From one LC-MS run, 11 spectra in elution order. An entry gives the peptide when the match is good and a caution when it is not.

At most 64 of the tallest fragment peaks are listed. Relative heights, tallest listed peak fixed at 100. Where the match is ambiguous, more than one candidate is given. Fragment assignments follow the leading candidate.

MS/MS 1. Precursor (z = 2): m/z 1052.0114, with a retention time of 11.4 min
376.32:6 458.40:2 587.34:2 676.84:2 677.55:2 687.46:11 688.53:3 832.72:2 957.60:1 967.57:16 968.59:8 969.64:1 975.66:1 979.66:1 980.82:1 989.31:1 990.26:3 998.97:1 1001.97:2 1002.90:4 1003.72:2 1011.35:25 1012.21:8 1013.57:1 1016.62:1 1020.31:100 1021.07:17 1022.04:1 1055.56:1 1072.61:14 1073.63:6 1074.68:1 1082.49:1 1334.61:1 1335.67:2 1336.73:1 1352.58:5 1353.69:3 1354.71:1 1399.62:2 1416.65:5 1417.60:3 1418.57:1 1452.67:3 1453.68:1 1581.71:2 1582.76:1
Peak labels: 1072.61 b7+ | 687.46 b4+ | 1073.63 b7+ M+1 | 376.32 b1+ | 1416.65 y11+ | 1417.60 y11+ M+1 | 688.53 b4+ M+1 | 1452.67 b10+ | 1453.68 b10+ M+1 | 957.60 b6+
Rank 1: [+304.2054]-APVDNRDHNEEM[+15.9949]VTR
Assignment confidence: 90%
Next best: none found

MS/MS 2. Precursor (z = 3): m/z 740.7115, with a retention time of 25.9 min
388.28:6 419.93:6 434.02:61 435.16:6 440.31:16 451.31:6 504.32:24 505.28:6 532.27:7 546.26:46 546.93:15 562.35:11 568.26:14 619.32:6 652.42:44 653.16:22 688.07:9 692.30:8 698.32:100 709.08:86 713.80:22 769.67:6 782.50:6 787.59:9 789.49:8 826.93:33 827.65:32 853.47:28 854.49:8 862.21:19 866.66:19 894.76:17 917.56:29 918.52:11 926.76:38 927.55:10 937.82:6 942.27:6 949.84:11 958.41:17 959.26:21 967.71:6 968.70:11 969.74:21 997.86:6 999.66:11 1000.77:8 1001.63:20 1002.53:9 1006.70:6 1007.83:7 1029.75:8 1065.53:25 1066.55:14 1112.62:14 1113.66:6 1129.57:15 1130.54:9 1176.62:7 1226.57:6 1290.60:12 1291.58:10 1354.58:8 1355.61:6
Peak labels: -
Rank 1: no reliable match

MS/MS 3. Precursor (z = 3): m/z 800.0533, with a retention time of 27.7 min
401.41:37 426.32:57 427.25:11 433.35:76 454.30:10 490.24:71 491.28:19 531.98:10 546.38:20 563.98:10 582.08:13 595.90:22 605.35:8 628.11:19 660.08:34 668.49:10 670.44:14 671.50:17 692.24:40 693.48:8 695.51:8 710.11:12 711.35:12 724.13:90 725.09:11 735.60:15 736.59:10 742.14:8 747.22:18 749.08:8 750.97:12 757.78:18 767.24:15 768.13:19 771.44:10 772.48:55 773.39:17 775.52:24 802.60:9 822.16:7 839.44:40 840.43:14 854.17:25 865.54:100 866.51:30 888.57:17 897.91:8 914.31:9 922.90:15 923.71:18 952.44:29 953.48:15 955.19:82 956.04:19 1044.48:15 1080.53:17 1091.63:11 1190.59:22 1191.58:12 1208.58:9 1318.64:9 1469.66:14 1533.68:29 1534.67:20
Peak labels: 865.54 b5+ | 724.13 b10++ | 433.35 a1+ | 839.44 y7+ | 660.08 b9++ | 866.51 b5+ M+1 | 1533.68 y13+ | 952.44 y8+ | 1190.59 b8+ | 595.90 b8++ or y10-H2O++ | 1534.67 y13+ M+1 | 546.38 b7++ | 1080.53 y9+ | 767.24 y13++ | 953.48 y8+ M+1 | 840.43 y7+ M+1 | 1191.58 b8+ M+1 | 1091.63 b7+ | 771.44 b11-H2O++ | 1318.64 b9+ | 1208.58 y10+
Rank 1: [+304.2054]-RAM[+15.9949]ADPEVQQIM[+31.9898]SDPAMR
Assignment confidence: 20%
Next best: [+304.2054]-RAM[+15.9949]ADPEVQQIMSDPAM[+31.9898]R, 20%

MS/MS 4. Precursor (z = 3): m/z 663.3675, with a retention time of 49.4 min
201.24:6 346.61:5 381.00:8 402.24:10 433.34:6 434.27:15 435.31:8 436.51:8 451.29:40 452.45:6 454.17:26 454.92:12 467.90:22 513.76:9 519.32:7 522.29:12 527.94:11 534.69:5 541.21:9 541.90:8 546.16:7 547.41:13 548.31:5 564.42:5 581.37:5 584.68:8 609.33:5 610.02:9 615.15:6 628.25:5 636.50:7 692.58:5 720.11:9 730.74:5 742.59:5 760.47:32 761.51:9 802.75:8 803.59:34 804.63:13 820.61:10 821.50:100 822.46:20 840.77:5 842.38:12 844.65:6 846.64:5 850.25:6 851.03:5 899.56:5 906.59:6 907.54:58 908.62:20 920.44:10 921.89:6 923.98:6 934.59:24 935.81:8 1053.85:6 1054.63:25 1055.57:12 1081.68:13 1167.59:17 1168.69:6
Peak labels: 821.50 y5+ | 907.54 b5+ | 451.29 y1+ | 803.59 y5-H2O+ | 760.47 b4+ | 1054.63 b6+ | 934.59 y6+ | 467.90 y6++ | 822.46 y5+ M+1 | 908.62 b5+ M+1 | 1167.59 b7+ | 434.27 b1+ | 804.63 y5-H2O+ M+1 | 1081.68 y7+ | 547.41 b2+ | 1055.57 b6+ M+1 | 522.29 y2+ | 527.94 b6++ | 761.51 b4+ M+1 | 541.21 y7++ | 381.00 b4++ | 1168.69 b7+ M+1 | 433.34 y1-H2O+ | 452.45 y1+ M+1 | 615.15 y8++ | 548.31 b2+ M+1 | 692.58 y4+ | 609.33 y3+
Rank 1: [+304.2054]-ELNVM[+15.9949]FIET[-18.0106]SAK[+304.2054]
Assignment confidence: 80%
Next best: [+304.2054]-ELNVM[+15.9949]FIE[-18.0106]TSAK[+304.2054], 5%

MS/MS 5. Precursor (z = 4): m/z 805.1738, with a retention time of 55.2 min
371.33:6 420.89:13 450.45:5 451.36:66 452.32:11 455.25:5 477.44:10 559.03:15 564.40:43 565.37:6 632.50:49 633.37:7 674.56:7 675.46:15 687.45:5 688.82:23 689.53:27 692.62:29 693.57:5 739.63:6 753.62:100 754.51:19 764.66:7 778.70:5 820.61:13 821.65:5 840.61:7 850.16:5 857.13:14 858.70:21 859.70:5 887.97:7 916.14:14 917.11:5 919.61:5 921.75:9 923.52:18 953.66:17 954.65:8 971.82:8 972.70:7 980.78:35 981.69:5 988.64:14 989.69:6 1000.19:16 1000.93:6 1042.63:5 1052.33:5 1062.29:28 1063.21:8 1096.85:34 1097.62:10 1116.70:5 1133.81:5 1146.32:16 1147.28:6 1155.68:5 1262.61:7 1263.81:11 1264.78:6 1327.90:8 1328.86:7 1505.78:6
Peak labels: 753.62 b10++ | 451.36 y1+ | 632.50 b8++ | 564.40 y2+ | 692.62 y3+ | 688.82 b9++ | 953.66 b6+ | 675.46 y3-NH3+ | 559.03 b7++ | 857.13 y11++ | 988.64 b14++ | 820.61 y4+ | 420.89 b5++ | 1263.81 b8+ or b18++ | 452.32 y1+ M+1 | 477.44 b6++ | 921.75 y12++ | 954.65 b6+ M+1 | 1327.90 b19++ | 840.61 b5+ | 674.56 y3-H2O+ | 1505.78 b10+ | 371.33 b4++ | 565.37 y2+ M+1 | 1042.63 y14-H2O++ | 821.65 y4+ M+1 | 693.57 y3+ M+1 | 1116.70 b7+ | 919.61 y5+
Rank 1: [+304.2054]-HGLEVIYM[+15.9949]IEP[+15.9949]IDEYC[+57.0215]VQQLK[+304.2054]
Assignment confidence: 50%
Next best: none found

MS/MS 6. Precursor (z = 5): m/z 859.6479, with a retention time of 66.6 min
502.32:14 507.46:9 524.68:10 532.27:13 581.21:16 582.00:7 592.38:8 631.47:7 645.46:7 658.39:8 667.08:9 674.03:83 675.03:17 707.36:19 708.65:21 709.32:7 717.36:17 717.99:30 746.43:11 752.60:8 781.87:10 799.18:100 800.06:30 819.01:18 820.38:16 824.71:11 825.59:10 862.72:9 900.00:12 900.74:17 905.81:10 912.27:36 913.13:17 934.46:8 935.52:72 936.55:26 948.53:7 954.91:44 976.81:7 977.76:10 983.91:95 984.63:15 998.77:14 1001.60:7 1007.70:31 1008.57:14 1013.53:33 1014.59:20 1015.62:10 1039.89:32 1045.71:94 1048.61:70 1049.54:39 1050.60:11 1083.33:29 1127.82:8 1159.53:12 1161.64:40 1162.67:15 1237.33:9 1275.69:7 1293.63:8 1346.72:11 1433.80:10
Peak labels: 799.18 y13++ | 983.91 y22+++ | 674.03 b10++ | 935.52 b6+ | 1048.61 b7+ | 1161.64 b8+ | 1049.54 b7+ M+1 | 1013.53 y9+ | 936.55 b6+ M+1 | 1014.59 y9+ M+1 | 707.36 b4+ | 717.36 y12++ or b11++ | 820.38 b5+ | 1162.67 b8+ M+1 | 532.27 y4+ | 824.71 y18+++ | 1346.72 b10+ | 905.81 y20+++ | 1433.80 y12+ or b11+ | 667.08 y11++ | 507.46 y9++ | 752.60 y16+++ | 592.38 b3+ | 645.46 y5+ | 1275.69 b9+
Rank 1: [+304.2054]-SAEDLDLLNASFQDESK[+304.2054]ILYTW[+31.9898]TPGTLLHYGR
Assignment confidence: 70%
Next best: none found

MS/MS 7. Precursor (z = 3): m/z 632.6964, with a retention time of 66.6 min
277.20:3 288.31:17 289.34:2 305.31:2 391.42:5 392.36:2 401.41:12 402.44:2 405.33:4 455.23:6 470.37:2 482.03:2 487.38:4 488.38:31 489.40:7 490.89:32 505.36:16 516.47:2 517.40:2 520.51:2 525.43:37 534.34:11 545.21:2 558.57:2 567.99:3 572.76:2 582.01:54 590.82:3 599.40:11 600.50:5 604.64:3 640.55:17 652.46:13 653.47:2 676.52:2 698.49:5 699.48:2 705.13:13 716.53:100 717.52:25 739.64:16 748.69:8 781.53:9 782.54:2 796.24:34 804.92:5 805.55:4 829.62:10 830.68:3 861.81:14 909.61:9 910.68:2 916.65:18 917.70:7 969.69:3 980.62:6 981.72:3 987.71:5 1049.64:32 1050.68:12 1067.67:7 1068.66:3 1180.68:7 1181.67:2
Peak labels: 716.53 y6+ | 582.01 b8-H2O++ | 525.43 b7-H2O++ | 796.24 b12-H2O++ | 1049.64 b7-H2O+ | 490.89 b6++ | 488.38 y4+ | 717.52 y6+ M+1 | 916.65 y8+ | 640.55 b9++ | 288.31 y2+ | 505.36 b2+ | 739.64 b11-H2O++ | 861.81 b13++ | 705.13 b10++ | 652.46 b3+ | 401.41 y3+ | 1050.68 b7-H2O+ M+1 | 599.40 y5-H2O+ | 534.34 b7++ | 829.62 y7+ | 781.53 b4+ | 909.61 b5+ | 748.69 b11++ | 489.40 y4+ M+1 | 1067.67 b7+ | 1180.68 b8+ | 917.70 y8+ M+1 | 980.62 b6+ | 698.49 y6-H2O+ | 987.71 y9+ | 487.38 b2-H2O+ | 830.68 y7+ M+1 | 981.72 b6+ M+1 | 969.69 y9-H2O+ | 1068.66 b7+ M+1 | 392.36 b1+ | 1181.67 b8+ M+1 | 910.68 b5+ M+1 | 653.47 b3+ M+1 | 782.54 b4+ M+1 | 699.48 y6-H2O+ M+1 | 402.44 y3+ M+1
Rank 1: [+304.2054]-SIFEQASIVESLLR
Assignment confidence: 99%
Next best: none found

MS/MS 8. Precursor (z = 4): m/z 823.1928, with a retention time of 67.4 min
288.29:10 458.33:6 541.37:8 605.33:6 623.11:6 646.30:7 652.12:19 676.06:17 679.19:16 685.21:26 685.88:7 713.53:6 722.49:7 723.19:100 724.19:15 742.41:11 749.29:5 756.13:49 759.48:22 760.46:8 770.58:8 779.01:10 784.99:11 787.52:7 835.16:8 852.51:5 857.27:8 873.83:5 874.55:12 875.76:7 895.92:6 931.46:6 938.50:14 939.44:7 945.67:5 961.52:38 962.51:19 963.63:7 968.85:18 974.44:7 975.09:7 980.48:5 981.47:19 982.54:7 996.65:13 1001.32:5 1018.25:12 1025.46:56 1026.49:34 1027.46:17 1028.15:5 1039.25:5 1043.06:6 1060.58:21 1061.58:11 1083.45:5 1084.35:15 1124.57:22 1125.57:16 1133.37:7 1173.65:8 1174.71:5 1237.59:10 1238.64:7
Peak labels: 723.19 b14+++ or b4+ | 1025.46 y8+ | 756.13 b15+++ | 1026.49 y8+ M+1 | 685.21 b13+++ | 1124.57 y9+ | 981.47 b6+ | 652.12 b12+++ | 968.85 b20+++ or b12-H2O++ | 1125.57 y9+ M+1 | 938.50 y7+ | 1018.25 b13-H2O++ | 784.99 b16+++ | 288.29 y2+ | 1237.59 y10+ | 1238.64 y10+ M+1 | 1133.37 b15++ | 939.44 y7+ M+1 | 982.54 b6+ M+1 | 458.33 y4+ | 605.33 y5+ | 852.51 b5+
Rank 1: [+304.2054]-SSEDEELRK[+304.2054]LASVLVSDW[+31.9898]M[+15.9949]AVIR
Assignment confidence: 85%
Next best: none found

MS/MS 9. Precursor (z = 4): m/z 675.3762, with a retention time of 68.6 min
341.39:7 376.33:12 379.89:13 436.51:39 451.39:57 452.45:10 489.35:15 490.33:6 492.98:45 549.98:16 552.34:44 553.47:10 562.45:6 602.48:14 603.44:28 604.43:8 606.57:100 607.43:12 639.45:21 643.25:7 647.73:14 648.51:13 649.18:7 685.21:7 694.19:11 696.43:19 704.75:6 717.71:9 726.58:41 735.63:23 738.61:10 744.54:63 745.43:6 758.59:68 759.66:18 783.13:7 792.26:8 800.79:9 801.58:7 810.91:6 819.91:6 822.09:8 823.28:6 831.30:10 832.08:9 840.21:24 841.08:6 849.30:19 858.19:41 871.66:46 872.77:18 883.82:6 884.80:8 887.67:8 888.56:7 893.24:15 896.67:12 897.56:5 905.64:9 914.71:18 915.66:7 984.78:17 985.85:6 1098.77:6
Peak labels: 606.57 b9++ | 758.59 b5+ | 744.54 y10++ | 451.39 y1+ | 871.66 b6+ | 492.98 b7++ | 552.34 y2+ | 858.19 y12++ | 436.51 b6++ | 639.45 y3+ | 696.43 y4+ | 759.66 b5+ M+1 | 872.77 b6+ M+1 | 914.71 y13++ | 984.78 b7+ | 893.24 b14++ | 489.35 b2+ | 602.48 b3+ | 376.33 b1+ | 694.19 y9++ | 553.47 y2+ M+1 | 452.45 y1+ M+1 | 905.64 y13-H2O++ | 1098.77 b8+ | 490.33 b2+ M+1 | 985.85 b7+ M+1
Rank 1: [+304.2054]-AIIGVLLNLTNDNEW[+31.9898]GSTK[+304.2054]
Assignment confidence: 90%
Next best: none found

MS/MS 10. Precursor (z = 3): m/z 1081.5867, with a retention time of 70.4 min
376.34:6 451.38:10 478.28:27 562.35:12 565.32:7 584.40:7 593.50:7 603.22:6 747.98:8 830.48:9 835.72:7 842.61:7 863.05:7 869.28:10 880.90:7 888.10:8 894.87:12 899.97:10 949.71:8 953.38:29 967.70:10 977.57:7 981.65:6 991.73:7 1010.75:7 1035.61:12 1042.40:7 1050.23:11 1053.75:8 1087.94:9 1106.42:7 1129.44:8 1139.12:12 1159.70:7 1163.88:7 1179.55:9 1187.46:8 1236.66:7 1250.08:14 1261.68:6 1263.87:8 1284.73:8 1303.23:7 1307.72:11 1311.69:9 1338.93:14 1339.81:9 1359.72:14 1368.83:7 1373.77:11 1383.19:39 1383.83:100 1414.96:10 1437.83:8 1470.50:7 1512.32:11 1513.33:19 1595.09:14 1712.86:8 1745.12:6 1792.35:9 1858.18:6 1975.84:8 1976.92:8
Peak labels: 451.38 y1+ | 1414.96 y10+ | 830.48 y5-NH3+ | 1053.75 b8-H2O+ | 1010.75 b17-H2O++ | 1858.18 y14+
Rank 1: [+304.2054]-SLVAAPVEIAEC[+57.0215]GPEPIPYPDPALK[+304.2054] as its M+1 isotope
Assignment confidence: 40%
Next best: [+304.2054]-ALEVIPEIM[+15.9949]QGIYMQLSHIQEPRAR, 5%

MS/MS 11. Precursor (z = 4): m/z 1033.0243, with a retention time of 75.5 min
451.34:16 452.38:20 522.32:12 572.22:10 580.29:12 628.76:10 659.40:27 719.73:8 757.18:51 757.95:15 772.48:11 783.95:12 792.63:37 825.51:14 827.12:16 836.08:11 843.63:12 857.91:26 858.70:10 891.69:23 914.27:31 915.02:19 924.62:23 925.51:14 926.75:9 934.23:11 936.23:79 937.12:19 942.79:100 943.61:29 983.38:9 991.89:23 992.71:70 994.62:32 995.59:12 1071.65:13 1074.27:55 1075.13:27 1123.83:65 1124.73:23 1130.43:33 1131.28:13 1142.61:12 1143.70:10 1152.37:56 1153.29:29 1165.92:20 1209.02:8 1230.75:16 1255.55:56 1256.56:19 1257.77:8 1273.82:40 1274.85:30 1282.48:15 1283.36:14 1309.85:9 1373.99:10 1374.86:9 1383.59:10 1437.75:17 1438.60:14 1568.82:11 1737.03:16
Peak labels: 942.79 y14++ | 936.23 b15++ | 1123.83 b18++ | 1152.37 b19++ | 1074.27 b17++ | 757.18 b11++ | 1273.82 y20++ | 792.63 b12++ | 1130.43 y17++ | 994.62 y6+ | 914.27 y13++ | 659.40 y3+ | 924.62 b6+ | 452.38 b1+ | 1165.92 y18++ | 1437.75 y10+ or y23++ | 451.34 y1+ | 1282.48 b21++ | 925.51 b6+ M+1 | 825.51 b5+ | 1071.65 b7+ | 522.32 y2+ | 1142.61 b8+ | 783.95 y11++ | 995.59 y6+ M+1 | 843.63 y5+ | 580.29 b2+ | 772.48 y4+ | 1373.99 y22++ | 1143.70 b8+ M+1 | 719.73 y10++ | 1209.02 b20++
Rank 1: [+304.2054]-FQSSAVM[+15.9949]ALQEASEAYLVGLFEDTNLC[+47.9847]AIHAK[+304.2054]
Assignment confidence: 85%
Next best: none found

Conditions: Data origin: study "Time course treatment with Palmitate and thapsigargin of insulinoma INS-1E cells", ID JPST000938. Source species: Rattus rattus. The peptides result from digestion with trypsin. Recorded with CID fragmentation (instrument: LTQ Orbitrap Velos). The fragment scans are low resolution (about ±0.5 m/z).